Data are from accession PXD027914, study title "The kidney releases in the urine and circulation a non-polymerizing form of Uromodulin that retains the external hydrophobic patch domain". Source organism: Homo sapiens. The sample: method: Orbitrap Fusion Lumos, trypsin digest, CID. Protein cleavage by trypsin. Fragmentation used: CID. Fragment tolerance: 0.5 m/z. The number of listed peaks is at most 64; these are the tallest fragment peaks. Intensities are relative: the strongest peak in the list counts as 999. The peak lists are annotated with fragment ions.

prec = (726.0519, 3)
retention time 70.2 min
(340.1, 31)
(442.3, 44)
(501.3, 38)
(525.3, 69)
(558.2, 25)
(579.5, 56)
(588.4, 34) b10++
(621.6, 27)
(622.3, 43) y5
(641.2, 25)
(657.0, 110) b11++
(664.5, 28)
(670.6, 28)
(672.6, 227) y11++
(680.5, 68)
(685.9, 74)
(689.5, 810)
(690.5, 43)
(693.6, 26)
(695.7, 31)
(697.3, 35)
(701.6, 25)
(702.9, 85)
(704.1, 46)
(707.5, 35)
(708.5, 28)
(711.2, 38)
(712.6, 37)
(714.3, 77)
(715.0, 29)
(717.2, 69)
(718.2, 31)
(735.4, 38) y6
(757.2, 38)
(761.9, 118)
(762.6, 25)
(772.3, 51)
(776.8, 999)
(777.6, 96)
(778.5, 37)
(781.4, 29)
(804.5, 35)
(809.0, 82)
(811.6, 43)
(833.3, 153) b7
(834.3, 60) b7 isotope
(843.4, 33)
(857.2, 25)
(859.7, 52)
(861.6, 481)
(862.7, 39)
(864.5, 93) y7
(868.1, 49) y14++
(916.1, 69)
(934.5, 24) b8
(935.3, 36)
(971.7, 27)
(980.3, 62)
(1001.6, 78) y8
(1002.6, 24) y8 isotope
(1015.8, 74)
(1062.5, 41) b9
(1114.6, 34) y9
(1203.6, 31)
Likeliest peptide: GRLDFEDTKLHEIYIQAK (99%)
Mods: none | Formula: C98H154N26O30 | Matched intensity: 19% | Bond coverage: 8 of 17 | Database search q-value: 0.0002 | Protein: Protocadherin gamma-C3 (PCDHGC3, Q9UN70) | Protein positions: 308-325 | Species: Homo sapiens